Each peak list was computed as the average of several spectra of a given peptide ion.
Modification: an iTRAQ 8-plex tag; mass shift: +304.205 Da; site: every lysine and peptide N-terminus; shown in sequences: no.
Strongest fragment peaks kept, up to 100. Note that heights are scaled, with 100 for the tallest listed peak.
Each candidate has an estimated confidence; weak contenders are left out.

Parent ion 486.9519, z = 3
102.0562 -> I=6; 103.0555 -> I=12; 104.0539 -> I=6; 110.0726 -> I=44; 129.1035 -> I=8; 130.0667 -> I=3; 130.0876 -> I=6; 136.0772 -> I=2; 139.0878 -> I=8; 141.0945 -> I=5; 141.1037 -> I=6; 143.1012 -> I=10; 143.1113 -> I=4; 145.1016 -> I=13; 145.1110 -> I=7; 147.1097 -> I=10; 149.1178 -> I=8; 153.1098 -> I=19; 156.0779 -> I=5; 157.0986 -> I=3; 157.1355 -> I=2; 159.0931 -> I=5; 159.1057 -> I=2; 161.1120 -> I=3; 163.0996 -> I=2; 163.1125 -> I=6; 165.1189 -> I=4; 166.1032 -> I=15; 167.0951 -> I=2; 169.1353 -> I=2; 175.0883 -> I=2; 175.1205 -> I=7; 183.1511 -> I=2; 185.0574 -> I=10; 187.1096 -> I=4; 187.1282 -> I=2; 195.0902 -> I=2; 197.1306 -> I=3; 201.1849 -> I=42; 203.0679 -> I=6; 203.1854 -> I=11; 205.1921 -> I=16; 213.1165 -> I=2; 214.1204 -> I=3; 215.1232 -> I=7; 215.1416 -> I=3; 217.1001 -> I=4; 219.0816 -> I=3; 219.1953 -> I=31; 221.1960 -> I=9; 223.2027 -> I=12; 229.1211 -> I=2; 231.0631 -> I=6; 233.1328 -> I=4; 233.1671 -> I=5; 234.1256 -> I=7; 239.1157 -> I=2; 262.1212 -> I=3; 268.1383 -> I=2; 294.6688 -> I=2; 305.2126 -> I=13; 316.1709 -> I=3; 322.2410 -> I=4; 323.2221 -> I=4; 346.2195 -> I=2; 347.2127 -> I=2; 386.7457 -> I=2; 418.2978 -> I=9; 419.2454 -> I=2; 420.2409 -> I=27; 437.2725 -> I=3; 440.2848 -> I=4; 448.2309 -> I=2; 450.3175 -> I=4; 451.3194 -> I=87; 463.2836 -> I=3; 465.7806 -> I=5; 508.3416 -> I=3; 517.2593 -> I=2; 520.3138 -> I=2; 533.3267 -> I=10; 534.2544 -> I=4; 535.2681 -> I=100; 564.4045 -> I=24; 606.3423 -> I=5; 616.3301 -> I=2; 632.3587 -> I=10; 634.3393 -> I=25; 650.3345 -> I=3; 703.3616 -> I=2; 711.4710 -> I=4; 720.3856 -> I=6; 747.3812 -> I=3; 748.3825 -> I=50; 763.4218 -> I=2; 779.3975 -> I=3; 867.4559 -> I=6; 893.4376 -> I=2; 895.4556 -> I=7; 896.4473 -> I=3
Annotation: 451.3194 (y1); 564.4045 (y2); 711.4710 (y3); 520.3138 (y6 2+); 347.2127 (y6 3+); 420.2409 (b1); 535.2681 (b2); 634.3393 (b3); 748.3825 (b4); 895.4556 (b5); 517.2593 (b2-H2O); 616.3301 (b3-H2O); 606.3423 (a3); 720.3856 (a4); 867.4559 (a5); 305.2126 (tag ion); 896.4473 (b5 isotope)
Best hit: DDVNFLK (confidence 0.99)
Bond coverage: 6 of 6; Protein match: Fumarate reductase flavoprotein subunit (frdA, P00363); Position in protein: 544-550; Order taken from the database: none

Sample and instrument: Taxonomy: Escherichia coli. Fragmentation was carried out by HCD.